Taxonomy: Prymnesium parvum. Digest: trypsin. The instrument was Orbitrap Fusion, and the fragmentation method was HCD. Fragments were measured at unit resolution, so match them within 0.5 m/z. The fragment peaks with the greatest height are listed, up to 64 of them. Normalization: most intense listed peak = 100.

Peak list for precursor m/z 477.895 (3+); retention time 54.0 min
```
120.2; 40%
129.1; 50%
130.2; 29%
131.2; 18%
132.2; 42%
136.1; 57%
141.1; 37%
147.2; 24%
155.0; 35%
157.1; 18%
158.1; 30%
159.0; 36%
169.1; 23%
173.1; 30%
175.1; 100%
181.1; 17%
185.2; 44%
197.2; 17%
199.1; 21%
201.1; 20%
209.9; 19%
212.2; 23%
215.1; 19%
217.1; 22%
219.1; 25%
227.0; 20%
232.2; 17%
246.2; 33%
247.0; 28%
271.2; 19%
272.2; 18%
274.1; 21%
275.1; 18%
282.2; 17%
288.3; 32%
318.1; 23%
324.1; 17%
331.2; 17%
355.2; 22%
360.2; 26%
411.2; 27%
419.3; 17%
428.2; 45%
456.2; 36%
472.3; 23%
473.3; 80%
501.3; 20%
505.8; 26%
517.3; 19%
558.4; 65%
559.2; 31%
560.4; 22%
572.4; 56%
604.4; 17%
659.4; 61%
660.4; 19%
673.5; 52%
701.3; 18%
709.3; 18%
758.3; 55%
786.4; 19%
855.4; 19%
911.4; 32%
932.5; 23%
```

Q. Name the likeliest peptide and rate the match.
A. NC(cam)FVDSHVIQGR [99%]

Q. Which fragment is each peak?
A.
- y1, 175.1
- y2, 232.2
- y3, 360.2
- y4, 473.3
- y5, 572.4
- y6, 709.3
- y6^2, 355.2
- y8, 911.4
- y8^2, 456.2
- y9^2, 505.8
- y11^2, 659.4
- y1-H2O, 157.1
- y1-NH3, 158.1
- y2-NH3, 215.1
- imm. F, 120.2

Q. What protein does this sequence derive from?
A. Uncharacterized protein (AB1Y20_012737, A0AB34ILH2), residues 1764 to 1775.

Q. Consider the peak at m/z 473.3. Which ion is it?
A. The identity of the m/z 473.3 peak is y4: the last 4 residues (IQGR), charge 1+.